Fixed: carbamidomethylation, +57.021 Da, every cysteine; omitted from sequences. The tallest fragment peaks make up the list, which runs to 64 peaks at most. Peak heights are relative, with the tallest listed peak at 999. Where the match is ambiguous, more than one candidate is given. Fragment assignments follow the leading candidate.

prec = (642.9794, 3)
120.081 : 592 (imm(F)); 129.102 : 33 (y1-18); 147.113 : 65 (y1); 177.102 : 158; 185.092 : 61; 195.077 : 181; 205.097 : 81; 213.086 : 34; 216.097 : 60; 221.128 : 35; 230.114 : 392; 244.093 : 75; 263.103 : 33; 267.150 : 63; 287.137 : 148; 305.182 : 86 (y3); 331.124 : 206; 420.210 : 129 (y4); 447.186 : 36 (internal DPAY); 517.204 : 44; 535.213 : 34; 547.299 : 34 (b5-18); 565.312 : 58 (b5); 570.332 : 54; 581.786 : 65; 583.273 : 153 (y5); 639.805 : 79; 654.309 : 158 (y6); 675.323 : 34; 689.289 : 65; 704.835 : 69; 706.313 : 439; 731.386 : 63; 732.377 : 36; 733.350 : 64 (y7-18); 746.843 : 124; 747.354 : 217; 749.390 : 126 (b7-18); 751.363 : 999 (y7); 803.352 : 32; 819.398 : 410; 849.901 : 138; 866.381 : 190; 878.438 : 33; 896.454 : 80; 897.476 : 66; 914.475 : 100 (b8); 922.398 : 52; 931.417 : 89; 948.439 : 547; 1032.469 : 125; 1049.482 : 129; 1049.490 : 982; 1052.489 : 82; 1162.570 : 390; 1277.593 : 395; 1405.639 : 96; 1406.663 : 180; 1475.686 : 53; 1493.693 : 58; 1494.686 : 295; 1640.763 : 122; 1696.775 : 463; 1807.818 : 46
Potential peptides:
  IQHSVTTFFDPAYN(deam)GTK - 99%
Precursor error: +0.2 ppm | Share of listed intensity explained: 25% | Backbone bonds with an ion: 8 of 16 | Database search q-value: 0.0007 | From protein: Uncharacterized protein LOC113508942 isoform X1 (LOC113508942, A0A7E5X5Q3) | Location: 788-804 | Order taken from the database: I1-V5, T6-F8, F9-D10, G15-T16

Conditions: Organisms in this study: Spodoptera frugiperda and Trichoplusia ni. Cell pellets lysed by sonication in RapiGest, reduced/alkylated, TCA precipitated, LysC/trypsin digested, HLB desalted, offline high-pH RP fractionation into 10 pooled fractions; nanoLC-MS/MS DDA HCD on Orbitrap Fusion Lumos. Peptides were produced with trypsin as the protease. Multiply charged fragments may be listed at their singly charged m/z, since the data were charge-deconvoluted.